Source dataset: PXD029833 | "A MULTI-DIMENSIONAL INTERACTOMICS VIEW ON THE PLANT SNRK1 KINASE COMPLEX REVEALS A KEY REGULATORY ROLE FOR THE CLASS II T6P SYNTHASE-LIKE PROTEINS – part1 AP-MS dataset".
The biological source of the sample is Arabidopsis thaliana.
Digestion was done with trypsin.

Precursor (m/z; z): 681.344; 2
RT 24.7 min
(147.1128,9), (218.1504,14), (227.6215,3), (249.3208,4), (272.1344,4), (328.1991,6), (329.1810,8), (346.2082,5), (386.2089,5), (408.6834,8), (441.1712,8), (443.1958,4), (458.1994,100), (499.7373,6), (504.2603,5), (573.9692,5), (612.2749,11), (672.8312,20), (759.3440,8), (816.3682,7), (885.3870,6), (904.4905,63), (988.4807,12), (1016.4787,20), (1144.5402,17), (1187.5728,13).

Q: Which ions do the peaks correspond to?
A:
| m/z | ion |
|---|---|
| 147.1128 | y1 |
| 218.1504 | y2 |
| 346.2082 | y3 |
| 904.4905 | y9 |
| 272.1344 | b2 |
| 458.1994 | b4 |
| 612.2749 | b6 |
| 759.3440 | b7 |
| 816.3682 | b8 |
| 408.6834 | b8++ |
| 1016.4787 | b10 |
| 1144.5402 | b11 |
| 328.1991 | y3-H2O |
| 329.1810 | y3-NH3 |
| 1187.5728 | y12-H2O |
| 441.1712 | b4-NH3 |
| 885.3870 | b9-H2O |
| 443.1958 | b9-H2O++ |
| 499.7373 | b10-H2O++ |
| 988.4807 | a10 |
| 672.8312 | parent-NH3++ |

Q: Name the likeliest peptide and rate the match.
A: RDADPGFGSLQAK
Reliability: 99%

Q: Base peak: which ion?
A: It is b4 at m/z 458.1994: the first 4 residues (RDAD), charge 1+.

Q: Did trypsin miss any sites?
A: The missed-cleavage count is 1, with no cut after R1.

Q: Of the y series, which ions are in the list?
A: y1, y2, y3 and y9.

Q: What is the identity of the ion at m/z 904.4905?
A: The peak at m/z 904.4905 is y9: the last 9 residues (PGFGSLQAK), charge 1+.